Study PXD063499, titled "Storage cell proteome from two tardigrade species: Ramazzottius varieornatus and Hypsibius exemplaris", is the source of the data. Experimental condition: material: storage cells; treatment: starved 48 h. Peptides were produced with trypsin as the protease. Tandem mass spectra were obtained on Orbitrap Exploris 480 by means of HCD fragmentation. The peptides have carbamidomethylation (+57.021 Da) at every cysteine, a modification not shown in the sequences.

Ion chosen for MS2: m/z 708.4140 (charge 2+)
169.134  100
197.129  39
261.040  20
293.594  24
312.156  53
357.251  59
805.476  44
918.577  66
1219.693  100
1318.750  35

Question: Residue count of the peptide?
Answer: It has 13 residues.

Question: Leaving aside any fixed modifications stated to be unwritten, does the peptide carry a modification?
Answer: Nope.

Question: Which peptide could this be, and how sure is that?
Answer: PVDSVLSLTFPLK
Probability correct: 99%

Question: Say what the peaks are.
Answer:
y3 357.25
y7 805.48
y8 918.58
y11 1219.69
y12 1318.75
b2 197.13
b3 312.16
a2 169.13

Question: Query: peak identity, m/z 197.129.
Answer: m/z 197.129, ion b2, the first 2 residues (PV), charge 1+.